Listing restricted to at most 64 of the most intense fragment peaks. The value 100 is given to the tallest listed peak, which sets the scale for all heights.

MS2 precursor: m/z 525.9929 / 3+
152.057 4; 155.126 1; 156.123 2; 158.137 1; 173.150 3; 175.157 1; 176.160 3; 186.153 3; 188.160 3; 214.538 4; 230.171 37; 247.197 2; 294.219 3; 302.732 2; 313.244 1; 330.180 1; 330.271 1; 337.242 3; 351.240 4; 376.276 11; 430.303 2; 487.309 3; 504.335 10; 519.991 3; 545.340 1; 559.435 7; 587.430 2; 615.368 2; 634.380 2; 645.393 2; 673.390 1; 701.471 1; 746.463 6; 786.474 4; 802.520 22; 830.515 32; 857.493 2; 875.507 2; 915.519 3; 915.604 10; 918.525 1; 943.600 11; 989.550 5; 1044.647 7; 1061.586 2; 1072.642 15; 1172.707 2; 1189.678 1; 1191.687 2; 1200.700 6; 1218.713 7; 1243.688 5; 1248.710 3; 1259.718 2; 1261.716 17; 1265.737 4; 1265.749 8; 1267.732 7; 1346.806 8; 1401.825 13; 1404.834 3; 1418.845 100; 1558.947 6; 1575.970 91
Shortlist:
* [TMT6plex]-K[TMT6plex]NELEQK[TMT6plex] | 99%
Modifications: a TMT 6/10/11-plex tag on the N-terminus, a TMT 6/10/11-plex tag on K1 and a TMT 6/10/11-plex tag on K7; Chemical formula: C61[13C]12H125N14[15N]3O20; Error: -2.0 ppm; Intensity explained: 55%; Bond coverage: 6 of 6; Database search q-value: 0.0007; Taxon: Homo sapiens; Precursor neutral mass: 1574.957 Da
Annotated peaks: 1575.970 is parent, 230.171 is tag ion, 830.515 is b3, 802.520 is a3, 1072.642 is b5, 943.600 is b4, 376.276 is y1, 915.604 is a4, 504.335 is y2, 559.435 is a1, 1044.647 is a5, 1200.700 is b6, 746.463 is y4, 989.550 is y6, 351.240 is b2^2, 519.991 is parent-18^3, 294.219 is b1^2, 487.309 is y2-17, 1172.707 is a6, 615.368 is y3-18, 587.430 is b1, 857.493 is y5-18, 875.507 is y5, 701.471 is b2

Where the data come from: Sample species: Homo sapiens. Conditions of this sample: strain: iPSC line with NKX2-1 GFP and SFTPC tdTomato reporters; material: iPSC-derived alveolar epithelial type 2 cells; genotype: doxycycline-inducible KRAS G12D in AAVS1; extract: whole proteome; tmt mix: doxycycline vs vehicle. Protein digestion was performed with trypsin. The data come from Q Exactive HF-X. Fragment peaks have been charge-reduced to 1+ wherever their charge could be determined.